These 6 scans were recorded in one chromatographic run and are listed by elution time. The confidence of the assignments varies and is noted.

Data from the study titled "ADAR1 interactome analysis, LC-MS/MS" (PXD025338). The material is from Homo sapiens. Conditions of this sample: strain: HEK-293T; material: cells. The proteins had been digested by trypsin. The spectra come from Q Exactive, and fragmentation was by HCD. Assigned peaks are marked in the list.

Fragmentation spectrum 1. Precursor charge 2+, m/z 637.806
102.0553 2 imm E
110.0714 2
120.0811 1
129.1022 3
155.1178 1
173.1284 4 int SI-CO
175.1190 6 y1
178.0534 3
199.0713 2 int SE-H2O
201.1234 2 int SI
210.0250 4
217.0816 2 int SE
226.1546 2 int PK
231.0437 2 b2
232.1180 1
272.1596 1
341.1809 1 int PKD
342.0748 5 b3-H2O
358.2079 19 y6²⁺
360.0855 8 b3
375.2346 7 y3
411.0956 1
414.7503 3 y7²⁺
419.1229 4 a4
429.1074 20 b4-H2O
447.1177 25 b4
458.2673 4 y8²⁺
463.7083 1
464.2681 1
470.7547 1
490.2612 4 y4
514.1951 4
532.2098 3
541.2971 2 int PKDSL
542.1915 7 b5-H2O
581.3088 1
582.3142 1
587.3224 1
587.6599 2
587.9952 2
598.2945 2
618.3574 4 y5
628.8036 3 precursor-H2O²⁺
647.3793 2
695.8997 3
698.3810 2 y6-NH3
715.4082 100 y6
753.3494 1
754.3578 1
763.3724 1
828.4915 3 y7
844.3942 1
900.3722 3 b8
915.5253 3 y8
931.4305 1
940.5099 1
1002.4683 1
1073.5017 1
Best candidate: C(pyrocam)SESIPKDSLR (more likely than not, 75%); else something unlisted (less likely, 25%)

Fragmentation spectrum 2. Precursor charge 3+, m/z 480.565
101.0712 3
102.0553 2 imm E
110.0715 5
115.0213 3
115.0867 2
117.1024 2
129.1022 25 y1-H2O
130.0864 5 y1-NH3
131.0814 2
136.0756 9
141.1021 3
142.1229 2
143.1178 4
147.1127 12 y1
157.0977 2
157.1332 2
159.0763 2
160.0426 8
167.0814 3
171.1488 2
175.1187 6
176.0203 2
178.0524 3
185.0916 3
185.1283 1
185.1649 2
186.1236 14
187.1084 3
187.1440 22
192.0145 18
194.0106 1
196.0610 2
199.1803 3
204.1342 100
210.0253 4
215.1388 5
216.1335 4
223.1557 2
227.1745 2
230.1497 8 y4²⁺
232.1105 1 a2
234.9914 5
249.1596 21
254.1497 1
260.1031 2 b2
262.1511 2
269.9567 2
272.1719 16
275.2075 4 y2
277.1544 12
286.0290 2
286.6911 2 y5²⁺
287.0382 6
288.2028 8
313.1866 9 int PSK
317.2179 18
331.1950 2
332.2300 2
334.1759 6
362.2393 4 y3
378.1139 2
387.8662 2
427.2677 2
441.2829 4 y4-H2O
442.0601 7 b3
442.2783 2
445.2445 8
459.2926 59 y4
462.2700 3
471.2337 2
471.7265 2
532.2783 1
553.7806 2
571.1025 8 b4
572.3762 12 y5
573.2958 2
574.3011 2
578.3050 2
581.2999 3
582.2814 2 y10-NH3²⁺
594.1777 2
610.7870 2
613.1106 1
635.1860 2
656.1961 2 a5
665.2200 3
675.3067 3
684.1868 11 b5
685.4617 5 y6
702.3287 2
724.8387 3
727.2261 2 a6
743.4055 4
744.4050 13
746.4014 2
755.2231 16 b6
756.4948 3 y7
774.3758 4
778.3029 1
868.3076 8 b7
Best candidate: VC(cam)EEIAIIPSKK + an iron(III) ion in place of three protons (+52.911 Da) (site open) (highly likely, 90%)
Taxon: Homo sapiens

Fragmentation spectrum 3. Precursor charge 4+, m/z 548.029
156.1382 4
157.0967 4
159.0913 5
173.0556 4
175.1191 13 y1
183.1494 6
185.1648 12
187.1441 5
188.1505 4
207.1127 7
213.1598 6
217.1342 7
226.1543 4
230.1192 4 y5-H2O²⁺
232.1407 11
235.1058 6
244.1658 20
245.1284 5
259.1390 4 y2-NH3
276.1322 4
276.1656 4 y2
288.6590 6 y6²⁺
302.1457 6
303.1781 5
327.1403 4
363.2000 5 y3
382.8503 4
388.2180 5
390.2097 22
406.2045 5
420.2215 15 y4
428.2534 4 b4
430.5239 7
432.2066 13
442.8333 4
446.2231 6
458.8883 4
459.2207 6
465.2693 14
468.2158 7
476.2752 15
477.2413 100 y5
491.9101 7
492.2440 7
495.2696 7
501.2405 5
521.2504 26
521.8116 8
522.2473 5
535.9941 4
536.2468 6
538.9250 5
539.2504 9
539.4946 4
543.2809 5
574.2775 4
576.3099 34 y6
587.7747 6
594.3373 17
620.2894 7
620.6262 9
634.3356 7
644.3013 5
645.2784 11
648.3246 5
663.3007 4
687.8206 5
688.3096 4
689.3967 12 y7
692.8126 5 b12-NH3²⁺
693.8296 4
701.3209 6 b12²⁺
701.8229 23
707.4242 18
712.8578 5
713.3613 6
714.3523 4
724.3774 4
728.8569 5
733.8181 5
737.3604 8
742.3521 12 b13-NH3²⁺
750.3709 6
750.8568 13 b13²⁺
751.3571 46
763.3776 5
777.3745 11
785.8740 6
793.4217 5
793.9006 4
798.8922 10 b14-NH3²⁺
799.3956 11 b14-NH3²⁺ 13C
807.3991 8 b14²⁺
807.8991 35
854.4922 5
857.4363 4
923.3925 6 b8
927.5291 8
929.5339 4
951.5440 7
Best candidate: DAKLDKAQIHDLVLVGGSTR, carrying an iron(III) ion in place of three protons (+52.911 Da) at an undetermined site (highly likely, 90%)
Taxon: Homo sapiens

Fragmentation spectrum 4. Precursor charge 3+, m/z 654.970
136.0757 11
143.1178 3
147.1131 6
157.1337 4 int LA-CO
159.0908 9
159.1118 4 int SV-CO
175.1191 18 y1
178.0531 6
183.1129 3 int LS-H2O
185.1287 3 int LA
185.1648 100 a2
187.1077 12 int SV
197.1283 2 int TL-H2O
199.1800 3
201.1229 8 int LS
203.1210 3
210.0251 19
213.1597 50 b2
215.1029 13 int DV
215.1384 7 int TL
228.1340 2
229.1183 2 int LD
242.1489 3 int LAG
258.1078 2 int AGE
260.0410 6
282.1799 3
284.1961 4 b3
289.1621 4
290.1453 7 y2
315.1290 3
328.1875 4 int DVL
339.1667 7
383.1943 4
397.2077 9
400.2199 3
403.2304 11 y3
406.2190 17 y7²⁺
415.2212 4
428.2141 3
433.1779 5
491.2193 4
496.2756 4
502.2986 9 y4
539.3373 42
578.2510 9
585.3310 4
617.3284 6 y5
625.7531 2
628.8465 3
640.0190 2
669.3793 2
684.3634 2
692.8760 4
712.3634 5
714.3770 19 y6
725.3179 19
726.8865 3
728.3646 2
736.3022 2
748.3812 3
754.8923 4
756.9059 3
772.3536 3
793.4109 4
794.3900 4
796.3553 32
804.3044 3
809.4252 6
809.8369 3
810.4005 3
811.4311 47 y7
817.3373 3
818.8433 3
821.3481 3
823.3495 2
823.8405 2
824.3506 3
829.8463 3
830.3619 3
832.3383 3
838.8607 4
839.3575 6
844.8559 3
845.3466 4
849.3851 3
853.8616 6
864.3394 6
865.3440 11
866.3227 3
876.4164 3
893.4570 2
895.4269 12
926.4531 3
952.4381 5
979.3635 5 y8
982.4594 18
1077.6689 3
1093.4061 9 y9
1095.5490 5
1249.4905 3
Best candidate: VLAGETLSVNDPPDVLDR plus an iron(III) ion in place of three protons (+52.911 Da), site not determined (highly likely, 90%)
Taxon: Homo sapiens

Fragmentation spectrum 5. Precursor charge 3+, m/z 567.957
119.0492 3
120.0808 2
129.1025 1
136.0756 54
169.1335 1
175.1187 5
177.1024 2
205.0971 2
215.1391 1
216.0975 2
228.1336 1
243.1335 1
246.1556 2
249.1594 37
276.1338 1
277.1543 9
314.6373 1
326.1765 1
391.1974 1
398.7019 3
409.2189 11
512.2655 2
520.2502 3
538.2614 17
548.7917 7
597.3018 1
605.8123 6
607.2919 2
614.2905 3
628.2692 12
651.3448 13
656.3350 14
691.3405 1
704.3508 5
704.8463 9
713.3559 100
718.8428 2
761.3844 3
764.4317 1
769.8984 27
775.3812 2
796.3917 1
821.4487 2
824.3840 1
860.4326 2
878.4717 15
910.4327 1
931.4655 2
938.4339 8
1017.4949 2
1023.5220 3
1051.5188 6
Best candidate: unassigned

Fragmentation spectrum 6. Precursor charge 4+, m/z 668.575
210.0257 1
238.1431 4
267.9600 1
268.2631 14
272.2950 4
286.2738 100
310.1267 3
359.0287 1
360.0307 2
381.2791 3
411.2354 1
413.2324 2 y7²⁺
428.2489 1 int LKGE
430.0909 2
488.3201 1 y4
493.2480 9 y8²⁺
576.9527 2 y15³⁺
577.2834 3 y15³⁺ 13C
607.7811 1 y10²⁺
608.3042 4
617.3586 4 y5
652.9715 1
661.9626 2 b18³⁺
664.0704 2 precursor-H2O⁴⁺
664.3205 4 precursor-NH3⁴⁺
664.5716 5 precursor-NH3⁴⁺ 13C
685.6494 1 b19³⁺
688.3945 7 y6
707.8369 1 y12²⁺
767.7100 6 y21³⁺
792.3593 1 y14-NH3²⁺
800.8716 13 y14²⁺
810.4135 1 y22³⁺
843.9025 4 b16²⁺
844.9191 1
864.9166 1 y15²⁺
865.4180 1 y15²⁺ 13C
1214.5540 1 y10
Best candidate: C(pyrocam)VKGDSLSLKGETVNDC(cam)HAEIISR (less likely, 35%); else something unlisted (more likely than not, 65%)